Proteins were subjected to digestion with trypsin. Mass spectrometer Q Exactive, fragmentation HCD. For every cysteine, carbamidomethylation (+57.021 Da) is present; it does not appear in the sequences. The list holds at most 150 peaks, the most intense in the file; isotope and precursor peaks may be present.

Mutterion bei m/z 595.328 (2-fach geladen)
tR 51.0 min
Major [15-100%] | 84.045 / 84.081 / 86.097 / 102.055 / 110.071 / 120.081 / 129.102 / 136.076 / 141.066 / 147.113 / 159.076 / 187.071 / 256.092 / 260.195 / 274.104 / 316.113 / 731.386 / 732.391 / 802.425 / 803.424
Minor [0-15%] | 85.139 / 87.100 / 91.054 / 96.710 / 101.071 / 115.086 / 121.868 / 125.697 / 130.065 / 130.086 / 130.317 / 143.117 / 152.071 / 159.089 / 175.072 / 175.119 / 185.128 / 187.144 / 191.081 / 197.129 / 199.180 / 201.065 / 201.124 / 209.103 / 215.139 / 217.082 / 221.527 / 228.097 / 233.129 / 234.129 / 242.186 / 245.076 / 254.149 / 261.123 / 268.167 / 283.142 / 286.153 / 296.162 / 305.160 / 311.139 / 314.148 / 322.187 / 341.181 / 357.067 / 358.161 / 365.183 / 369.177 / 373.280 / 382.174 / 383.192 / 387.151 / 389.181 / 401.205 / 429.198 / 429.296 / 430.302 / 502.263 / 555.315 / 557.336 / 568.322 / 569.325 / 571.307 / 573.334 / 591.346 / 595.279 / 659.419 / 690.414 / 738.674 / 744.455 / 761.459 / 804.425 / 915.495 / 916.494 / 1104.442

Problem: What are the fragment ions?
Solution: 86.097: imm L/I | 187.071: b2 | 316.113: b3 | 102.055: imm E | 147.113: y1 | 129.102: y1-18 | 159.076: a2 | 84.045: imm E-18 | 84.081: imm K-17 | 260.195: y2 | 761.459: y6 | 130.086: y1-17 | 373.280: y3 | 573.334: y4-18 | 389.181: AVW[Dioxidation] internal | 87.100: imm L/I iso1 | 429.198: b4 | 502.263: IAVW[Dioxidation] internal | 690.414: y5 | 159.089: imm W | 591.346: y4 | 358.161: DEI internal | 401.205: a4 | 242.186: y2-18

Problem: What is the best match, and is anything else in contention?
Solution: ADEIAVW[Dioxidation]LLK
Conf.: high
Could also be: none close

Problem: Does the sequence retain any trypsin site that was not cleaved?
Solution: No.

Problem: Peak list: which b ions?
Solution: b2, b3 and b4.